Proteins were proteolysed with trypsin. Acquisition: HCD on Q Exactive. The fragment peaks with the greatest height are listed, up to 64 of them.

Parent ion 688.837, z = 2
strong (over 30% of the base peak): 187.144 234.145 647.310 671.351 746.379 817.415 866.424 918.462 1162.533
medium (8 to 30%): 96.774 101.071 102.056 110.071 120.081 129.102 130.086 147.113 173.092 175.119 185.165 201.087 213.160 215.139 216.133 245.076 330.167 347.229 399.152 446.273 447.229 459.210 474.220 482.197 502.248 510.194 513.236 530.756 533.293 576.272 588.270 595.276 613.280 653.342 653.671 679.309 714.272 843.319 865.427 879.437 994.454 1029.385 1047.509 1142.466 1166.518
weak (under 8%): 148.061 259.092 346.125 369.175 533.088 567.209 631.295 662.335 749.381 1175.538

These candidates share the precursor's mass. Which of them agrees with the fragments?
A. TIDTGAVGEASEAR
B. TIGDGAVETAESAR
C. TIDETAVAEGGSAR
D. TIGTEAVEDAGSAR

Option C. Totals of matched b and y ions: 5 for A, 3 for B, 13 for C and 5 for D.

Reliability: 99%
Peak identities: 187.144 a2, 647.310 y7, 1162.533 y12, 746.379 y8, 817.415 y9, 918.462 y10, 215.139 b2, 576.272 y6, 447.229 y5, 175.119 y1, 330.167 b3, 102.056 immonium E, 1047.509 y11, 613.280 b6-H2O, 459.210 b4, 631.295 b6, 346.125 int. DET